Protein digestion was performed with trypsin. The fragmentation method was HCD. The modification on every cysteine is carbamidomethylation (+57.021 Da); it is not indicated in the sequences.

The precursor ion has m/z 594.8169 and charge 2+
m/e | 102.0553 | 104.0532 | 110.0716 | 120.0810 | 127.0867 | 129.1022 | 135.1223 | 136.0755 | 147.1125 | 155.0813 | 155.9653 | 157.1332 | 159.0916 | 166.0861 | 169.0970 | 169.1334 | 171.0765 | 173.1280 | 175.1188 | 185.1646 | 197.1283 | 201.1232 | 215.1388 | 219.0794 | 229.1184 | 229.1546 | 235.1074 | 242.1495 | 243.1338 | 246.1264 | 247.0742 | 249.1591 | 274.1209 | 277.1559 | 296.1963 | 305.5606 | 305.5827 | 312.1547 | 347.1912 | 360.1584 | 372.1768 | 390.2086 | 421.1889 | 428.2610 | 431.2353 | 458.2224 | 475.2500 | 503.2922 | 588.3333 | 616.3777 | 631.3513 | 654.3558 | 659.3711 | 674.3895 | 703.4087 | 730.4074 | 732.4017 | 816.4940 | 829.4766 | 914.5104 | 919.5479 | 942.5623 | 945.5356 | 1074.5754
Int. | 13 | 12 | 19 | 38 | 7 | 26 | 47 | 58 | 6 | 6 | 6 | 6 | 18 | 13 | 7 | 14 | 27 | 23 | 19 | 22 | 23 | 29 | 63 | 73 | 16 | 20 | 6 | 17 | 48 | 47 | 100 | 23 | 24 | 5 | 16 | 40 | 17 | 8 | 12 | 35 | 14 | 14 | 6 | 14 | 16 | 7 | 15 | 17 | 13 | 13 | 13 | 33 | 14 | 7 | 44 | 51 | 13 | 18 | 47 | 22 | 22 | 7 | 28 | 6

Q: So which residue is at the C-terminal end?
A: It is lysine (K).

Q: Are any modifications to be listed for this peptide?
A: No modifications to list.

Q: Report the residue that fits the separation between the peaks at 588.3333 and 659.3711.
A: For a gap of 71.0378, the match is alanine (A), with residue mass 71.0371.

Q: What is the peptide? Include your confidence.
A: DMIVAAIQAEK, probability 99%

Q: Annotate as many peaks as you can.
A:
* 247.0742 = b2
* 219.0794 = a2
* 730.4074 = y7
* 829.4766 = y8
* 360.1584 = b3
* 129.1022 = y1-H2O
* 242.1495 = internal VAA
* 475.2500 = y4
* 659.3711 = y6
* 588.3333 = y5
* 102.0553 = Imm-E
* 104.0532 = Imm-M
* 347.1912 = y3
* 458.2224 = y4-NH3
* 942.5623 = y9
* 147.1125 = y1

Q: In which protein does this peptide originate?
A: Histone H1.0 (H1-0, P10922), residues 30 to 40; the same sequence is also encoded elsewhere (other genes: 1).